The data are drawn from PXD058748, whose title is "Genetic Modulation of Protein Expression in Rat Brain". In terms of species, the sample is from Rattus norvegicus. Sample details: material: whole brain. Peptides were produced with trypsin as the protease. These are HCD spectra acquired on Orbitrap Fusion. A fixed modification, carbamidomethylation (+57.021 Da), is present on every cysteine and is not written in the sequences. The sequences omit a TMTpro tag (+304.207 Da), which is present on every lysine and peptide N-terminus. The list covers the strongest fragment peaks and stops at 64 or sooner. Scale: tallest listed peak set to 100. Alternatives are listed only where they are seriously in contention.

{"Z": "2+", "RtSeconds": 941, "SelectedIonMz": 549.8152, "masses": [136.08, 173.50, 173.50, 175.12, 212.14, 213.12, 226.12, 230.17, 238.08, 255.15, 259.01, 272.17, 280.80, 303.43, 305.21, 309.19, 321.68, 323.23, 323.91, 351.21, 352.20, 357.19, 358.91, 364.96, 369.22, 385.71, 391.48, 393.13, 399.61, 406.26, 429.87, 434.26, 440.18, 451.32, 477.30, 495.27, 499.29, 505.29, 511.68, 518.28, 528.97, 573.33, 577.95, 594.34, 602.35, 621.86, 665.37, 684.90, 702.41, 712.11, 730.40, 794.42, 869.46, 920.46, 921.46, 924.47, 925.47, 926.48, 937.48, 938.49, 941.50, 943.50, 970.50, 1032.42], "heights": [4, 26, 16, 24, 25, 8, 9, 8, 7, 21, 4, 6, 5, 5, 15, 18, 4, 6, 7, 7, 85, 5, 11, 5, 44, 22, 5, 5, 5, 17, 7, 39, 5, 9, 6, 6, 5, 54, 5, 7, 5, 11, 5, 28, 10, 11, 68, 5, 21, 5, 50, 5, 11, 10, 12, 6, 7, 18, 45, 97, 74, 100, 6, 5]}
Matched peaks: y1 +R at 175.12, y2 +P at 272.17, y3 +P at 369.22, y5 +PQ at 594.34, y6 +A at 665.37, b1 +E at 434.26, b2 +A at 505.29, b3 +P at 602.35, b4 +Q at 730.40, y2-17 at 255.15, y3-18 at 351.21, y3-17 at 352.20, a1 at 406.26, a2 at 477.30, a4 at 702.41, intact tag at 305.21
Proposed peptides: {"EAPQPPR": 0.99}
Mods: only the fixed ones
Precursor error: +0.4 ppm
Matched intensity: 42%
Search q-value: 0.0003
Protein: Centrosomal protein 170B (Cep170b, D4A1G8)
Measured neutral mass: 1097.616 Da